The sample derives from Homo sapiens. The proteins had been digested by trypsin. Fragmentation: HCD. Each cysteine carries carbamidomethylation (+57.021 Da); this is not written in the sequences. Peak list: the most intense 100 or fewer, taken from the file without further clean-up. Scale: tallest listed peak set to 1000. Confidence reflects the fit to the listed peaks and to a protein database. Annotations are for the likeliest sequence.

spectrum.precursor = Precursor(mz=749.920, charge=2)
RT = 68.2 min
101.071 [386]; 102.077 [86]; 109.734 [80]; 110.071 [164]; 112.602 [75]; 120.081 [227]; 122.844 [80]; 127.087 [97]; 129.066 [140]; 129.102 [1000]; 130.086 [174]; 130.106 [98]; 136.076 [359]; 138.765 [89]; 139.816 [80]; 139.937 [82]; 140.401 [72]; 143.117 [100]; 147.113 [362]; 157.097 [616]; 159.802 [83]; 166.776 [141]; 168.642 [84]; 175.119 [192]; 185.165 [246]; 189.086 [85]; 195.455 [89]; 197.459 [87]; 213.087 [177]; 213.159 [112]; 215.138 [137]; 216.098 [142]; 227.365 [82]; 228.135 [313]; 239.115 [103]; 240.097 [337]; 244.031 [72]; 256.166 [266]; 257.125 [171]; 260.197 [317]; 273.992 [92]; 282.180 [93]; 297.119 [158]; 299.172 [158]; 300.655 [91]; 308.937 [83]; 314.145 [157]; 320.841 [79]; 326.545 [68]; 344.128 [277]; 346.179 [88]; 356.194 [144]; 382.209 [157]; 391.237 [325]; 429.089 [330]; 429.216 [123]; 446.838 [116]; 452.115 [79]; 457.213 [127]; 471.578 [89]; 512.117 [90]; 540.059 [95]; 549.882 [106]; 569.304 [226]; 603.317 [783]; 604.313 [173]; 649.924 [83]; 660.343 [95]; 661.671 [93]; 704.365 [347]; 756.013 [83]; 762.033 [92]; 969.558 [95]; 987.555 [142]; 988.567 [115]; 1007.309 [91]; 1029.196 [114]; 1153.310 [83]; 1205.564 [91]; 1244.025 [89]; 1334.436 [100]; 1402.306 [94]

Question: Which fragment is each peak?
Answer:
101.071  immonium Q
129.102  a1
130.086  y1-NH3
130.106  a1 iso1
147.113  y1
157.097  b1
256.166  b2
260.197  y2
299.172  int QGL
314.145  int QQG
344.128  int PDM
356.194  int VQQ
391.237  y3
457.213  int PDML
569.304  b5
603.317  y5
704.365  y6
987.555  y9

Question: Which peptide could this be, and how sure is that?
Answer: [Carbamyl]-LVQQGLLTPDMLK
Probability correct: 99%

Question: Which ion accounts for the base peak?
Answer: The peak at m/z 129.102 comes from a1, that is, the first residue (L), charge 1+, minus CO.

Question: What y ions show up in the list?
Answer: y1, y2, y3, y5, y6 and y9.